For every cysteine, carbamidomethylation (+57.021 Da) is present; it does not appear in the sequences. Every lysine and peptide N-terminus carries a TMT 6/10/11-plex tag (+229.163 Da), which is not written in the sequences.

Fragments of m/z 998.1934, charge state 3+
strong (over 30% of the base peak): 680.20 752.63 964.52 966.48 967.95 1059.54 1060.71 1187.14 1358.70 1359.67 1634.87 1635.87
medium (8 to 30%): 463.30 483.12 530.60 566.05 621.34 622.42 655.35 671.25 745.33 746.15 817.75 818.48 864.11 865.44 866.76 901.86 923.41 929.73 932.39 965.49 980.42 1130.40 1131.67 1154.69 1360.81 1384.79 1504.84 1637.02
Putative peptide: PGVATPLVSSSDYMPMAPQNVSASK
ID confidence: very likely
PTMs: only the fixed ones | Molecular formula: C125[13C]8H216N30[15N]2O41S2 | Monoisotopic mass: 2991.5451 Da | Error: +4.4 ppm | Bonds covered: 10 of 24 | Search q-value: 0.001 | From protein: Insulin receptor substrate 4 (IRS4, O14654) | Stretches of unproven order: P1-T5, P6-L7, S9-Y13, P18-V21, S22-A23, S24-K25
Matched peaks: y2 (463.30) | y8++ (530.60) | y9++ (566.05) | y4 (621.34) | y4 isotope (622.42) | b5 (655.35) | y12++ (745.33) | b13++ (752.63) | b14++ or y13-H2O++ (817.75) | b7 (865.44) | b15++ (866.76) | b16-H2O++ or b16-NH3++ (923.41) | b16++ (932.39) | b8 (964.52) | b8 isotope (965.49) | b17++ (967.95) | y8 (1059.54) | y8 isotope (1060.71) | y11 (1358.70) | y11 isotope (1359.67) | b14 (1634.87)

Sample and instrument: Material from Homo sapiens was analysed. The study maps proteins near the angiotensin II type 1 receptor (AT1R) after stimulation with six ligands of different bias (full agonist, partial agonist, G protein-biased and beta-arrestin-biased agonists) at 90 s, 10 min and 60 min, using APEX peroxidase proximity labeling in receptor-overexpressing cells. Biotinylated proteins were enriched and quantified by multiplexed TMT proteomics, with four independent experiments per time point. Experimental condition: material: cells (streptavidin-enriched proximity-labeled proteins); genotype: doxycycline-inducible AT1R-APEX overexpression; extract: biotin-streptavidin enrichment; method: TMT multiplexed labeling, Orbitrap. Peptides were generated by digestion with trypsin. Dissociation method: CID. Fragment masses are of low resolution, good to about 0.5 m/z.